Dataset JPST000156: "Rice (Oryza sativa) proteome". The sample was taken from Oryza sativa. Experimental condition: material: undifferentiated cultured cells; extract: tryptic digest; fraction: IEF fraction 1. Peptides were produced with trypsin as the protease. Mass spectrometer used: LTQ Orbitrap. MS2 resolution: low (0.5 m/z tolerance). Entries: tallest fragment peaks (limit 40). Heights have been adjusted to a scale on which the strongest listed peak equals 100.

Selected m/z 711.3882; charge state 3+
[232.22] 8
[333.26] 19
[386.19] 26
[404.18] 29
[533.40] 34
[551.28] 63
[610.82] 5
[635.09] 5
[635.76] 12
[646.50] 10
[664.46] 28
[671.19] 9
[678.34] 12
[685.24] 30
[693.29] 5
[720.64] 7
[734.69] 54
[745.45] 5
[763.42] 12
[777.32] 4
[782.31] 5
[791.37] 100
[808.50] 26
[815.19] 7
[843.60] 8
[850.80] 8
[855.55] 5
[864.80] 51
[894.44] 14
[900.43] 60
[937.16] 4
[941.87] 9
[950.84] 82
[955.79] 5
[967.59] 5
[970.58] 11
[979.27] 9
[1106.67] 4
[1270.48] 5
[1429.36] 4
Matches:
1. VVTDKGEEIIADVVLFATGR, 90%
Modifications: none
Monoisotopic mass: 2131.1525 Da
Precursor error: -4.6 ppm
Share of listed intensity explained: 78%
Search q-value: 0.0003
Residues whose order the peaks leave open: T3-D12
Fragment matches: 232.22 y2, 333.26 y3, 386.19 y4-H2O, 404.18 y4, 551.28 y5, 635.76 b12²⁺, 646.50 y6-H2O, 664.46 y6, 685.24 b13²⁺, 734.69 b14²⁺, 745.45 y7-H2O, 763.42 y7, 791.37 b15²⁺, 850.80 y16-H2O²⁺ or y16-NH3²⁺, 864.80 b16²⁺, 900.43 b17²⁺, 950.84 b18²⁺, 967.59 y18²⁺, 970.58 b19-H2O²⁺, 979.27 b19²⁺, 1270.48 b12